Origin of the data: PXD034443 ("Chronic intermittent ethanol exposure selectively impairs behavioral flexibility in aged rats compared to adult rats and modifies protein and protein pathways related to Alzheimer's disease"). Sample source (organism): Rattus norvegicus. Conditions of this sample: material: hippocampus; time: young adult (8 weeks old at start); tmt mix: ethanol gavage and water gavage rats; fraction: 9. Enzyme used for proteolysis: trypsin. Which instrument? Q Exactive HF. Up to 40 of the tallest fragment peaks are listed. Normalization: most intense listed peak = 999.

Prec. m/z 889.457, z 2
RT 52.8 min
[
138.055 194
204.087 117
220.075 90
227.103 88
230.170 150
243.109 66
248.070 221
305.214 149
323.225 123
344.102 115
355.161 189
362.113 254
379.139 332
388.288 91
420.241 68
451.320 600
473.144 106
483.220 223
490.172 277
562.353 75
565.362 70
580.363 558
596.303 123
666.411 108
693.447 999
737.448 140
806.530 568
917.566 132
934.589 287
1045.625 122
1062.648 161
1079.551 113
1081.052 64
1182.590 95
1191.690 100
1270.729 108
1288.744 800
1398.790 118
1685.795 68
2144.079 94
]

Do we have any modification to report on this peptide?
Yes. To report: carbamidomethylation on C1 and a TMTpro tag on K12.

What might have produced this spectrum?
C(+57.02)SNQPEQQILEK(+304.21)
Assignment confidence: almost certain, 99%

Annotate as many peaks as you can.
220.075: a2
227.103: internal-PE
243.109: internal-NQ
248.070: b2
305.214: whole tag
344.102: b3-H2O
355.161: internal-QPE
362.113: b3
451.320: y1
473.144: b4-NH3
483.220: internal-QPEQ
490.172: b4
562.353: y2-H2O
580.363: y2
596.303: internal-PEQQI
693.447: y3
806.530: y4
917.566: y5-NH3
934.589: y5
1045.625: y6-NH3
1062.648: y6
1191.690: y7
1270.729: y8-H2O
1288.744: y8
1398.790: y9-H2O